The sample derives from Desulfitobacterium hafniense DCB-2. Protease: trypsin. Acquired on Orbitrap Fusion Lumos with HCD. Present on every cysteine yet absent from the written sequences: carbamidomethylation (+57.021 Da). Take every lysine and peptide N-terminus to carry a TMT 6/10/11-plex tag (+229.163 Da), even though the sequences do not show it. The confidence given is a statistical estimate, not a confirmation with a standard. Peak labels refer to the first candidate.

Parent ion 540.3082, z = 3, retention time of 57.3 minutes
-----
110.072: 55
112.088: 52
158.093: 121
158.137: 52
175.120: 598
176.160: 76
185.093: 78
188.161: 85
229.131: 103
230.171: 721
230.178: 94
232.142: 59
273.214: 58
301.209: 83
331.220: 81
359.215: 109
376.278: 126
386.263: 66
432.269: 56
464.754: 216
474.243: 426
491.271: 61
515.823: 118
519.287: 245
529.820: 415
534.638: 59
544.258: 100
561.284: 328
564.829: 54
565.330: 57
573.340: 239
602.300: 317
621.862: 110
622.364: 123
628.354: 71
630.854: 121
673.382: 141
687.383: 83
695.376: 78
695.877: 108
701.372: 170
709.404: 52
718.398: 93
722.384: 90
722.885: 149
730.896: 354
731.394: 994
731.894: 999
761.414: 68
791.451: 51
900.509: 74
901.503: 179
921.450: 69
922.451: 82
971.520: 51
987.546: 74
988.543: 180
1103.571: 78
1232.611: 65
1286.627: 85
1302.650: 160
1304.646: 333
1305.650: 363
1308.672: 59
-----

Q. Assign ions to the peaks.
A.
y1 +R 175.12
y5 561.28
y8²⁺ +QVK 573.34
y9²⁺ +D 630.85
b1 +E 359.22
b2 +D 474.24
b3 +Q 602.30
b4 +V 701.37
b5²⁺ +K 529.82
b7²⁺ +PS 621.86
b8²⁺ +M 687.38
y1-NH3 158.09
y2-NH3 229.13
y5-NH3 544.26
y8-NH3²⁺ 564.83
a1 331.22
precursor-NH3³⁺ 534.64
imm. R-NH3 112.09
tag ion 230.17
y8-NH3²⁺ isotope 565.33
b7²⁺ isotope 622.36

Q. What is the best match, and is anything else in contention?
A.
#1 EDQVKPSMAR - 0.99

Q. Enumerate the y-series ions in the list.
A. y1, y5, y8 and y9.

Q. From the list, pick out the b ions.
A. b1, b2, b3, b4, b5, b7 and b8.

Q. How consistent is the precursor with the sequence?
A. The m/z should be 540.3044 in theory, so the error is +7.0 ppm.

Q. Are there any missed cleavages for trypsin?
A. Missed sites: 0.